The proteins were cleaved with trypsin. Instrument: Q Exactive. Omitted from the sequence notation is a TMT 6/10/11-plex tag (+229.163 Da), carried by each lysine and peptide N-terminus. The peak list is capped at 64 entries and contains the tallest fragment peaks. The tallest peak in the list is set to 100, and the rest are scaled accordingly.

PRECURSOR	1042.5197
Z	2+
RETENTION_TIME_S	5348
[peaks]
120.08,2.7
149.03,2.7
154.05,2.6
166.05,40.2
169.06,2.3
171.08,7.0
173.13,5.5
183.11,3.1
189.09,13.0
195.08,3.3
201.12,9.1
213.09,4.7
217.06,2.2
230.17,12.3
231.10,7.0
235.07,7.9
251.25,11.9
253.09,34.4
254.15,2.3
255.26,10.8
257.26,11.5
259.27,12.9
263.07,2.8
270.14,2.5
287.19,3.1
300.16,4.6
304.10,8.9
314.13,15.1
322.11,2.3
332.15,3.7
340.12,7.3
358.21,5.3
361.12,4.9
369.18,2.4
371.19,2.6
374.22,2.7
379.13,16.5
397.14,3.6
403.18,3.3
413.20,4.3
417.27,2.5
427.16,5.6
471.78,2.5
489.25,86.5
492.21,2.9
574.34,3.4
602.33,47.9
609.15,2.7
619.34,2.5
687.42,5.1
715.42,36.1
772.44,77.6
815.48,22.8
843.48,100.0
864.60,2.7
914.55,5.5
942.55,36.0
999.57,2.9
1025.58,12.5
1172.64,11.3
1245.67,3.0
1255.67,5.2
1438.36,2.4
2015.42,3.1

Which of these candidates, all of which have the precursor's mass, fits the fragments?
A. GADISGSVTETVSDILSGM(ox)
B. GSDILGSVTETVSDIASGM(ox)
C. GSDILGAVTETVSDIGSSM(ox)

Option C. b and y ions matched: 2 for A, 7 for B and 13 for C.

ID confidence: 99%
Peak assignments: 166.05 -> y1+; 173.13 -> internal-VT-CO; 183.11 -> internal-VT-H2O; 189.09 -> y2-CH4SO+; 201.12 -> internal-VT; 213.09 -> internal-TE-H2O; 230.17 -> whole tag; 231.10 -> internal-TE; 235.07 -> y2-H2O+; 253.09 -> y2+; 287.19 -> b1+; 314.13 -> internal-TET-H2O; 322.11 -> y3-H2O+; 332.15 -> internal-TET; 340.12 -> y3+; 374.22 -> b2+; 379.13 -> y4-H2O+; 397.14 -> y4+; 403.18 -> internal-TVSD; 489.25 -> b3+; 492.21 -> y5-H2O+; 574.34 -> a4+; 602.33 -> b4+; 687.42 -> a5+; 715.42 -> b5+; 772.44 -> b6+; 815.48 -> a7+; 843.48 -> b7+; 914.55 -> a8+; 942.55 -> b8+; 1025.58 -> b9-H2O+; 1172.64 -> b10+; 1255.67 -> b11-H2O+